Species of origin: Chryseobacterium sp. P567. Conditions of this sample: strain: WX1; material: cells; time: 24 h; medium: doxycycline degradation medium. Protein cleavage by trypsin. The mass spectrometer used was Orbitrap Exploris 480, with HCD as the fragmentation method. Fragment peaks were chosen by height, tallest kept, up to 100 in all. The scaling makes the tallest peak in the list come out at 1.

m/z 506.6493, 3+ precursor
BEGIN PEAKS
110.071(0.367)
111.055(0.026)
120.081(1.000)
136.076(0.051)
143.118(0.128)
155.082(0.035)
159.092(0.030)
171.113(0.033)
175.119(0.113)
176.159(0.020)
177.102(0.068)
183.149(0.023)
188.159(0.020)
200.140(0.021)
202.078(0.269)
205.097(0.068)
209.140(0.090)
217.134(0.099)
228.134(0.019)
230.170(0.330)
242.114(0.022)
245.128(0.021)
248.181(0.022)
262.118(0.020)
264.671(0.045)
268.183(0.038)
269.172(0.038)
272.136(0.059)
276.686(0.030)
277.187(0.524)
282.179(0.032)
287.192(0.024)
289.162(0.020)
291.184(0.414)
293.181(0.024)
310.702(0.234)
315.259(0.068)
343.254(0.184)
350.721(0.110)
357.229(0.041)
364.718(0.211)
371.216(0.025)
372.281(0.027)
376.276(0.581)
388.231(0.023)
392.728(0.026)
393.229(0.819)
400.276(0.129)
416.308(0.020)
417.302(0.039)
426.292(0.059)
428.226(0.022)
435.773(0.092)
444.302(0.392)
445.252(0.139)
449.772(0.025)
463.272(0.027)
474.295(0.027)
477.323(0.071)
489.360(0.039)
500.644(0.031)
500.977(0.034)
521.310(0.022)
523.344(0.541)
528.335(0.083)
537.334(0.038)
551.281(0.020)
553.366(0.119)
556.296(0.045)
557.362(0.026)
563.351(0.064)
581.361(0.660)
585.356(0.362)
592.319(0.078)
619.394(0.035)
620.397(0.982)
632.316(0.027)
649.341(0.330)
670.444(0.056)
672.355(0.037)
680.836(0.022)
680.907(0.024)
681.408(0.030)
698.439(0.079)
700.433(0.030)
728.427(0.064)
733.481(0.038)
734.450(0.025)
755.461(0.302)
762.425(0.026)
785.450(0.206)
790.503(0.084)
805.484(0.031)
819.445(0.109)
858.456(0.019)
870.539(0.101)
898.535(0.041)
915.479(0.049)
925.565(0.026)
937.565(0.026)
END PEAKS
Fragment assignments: 120.08: immonium F, 620.40: y3, 393.23: b5^2, 581.36: b3, 376.28: y1, 523.34: y2, 291.18: b3^2, 444.30: b2, 110.07: immonium H, 230.17: cleaved tag, 310.70: y3^2, 364.72: b4^2, 785.45: b5, 343.25: b1, 143.12: GL-CO internal, 553.37: a3, 870.54: a6, 217.13: PF-CO internal, 790.50: y5, 205.10: FG internal, 177.10: FG-CO internal, 315.26: a1, 563.35: b3-H2O, 728.43: b4, 426.29: b2-H2O, 898.54: b6, 733.48: y4, 500.98: parent-H2O^3 isotope, 171.11: GL internal, 282.18: b3-H2O^2, 500.64: parent-H2O^3, 700.43: a4, 937.57: y6, 449.77: b6^2, 245.13: PF internal, 416.31: a2
Shortlist:
1) (tmt)-LTHFGLPFK(tmt) (good)
Molecular formula: C69[13C]8H118N14[15N]2O15; Calculated monoisotopic mass: 1516.9172 Da; Precursor error: +5.9 ppm; Intensity explained: 65%; Cleavage: one end was not made by the enzyme; Order not shown by the fragments: none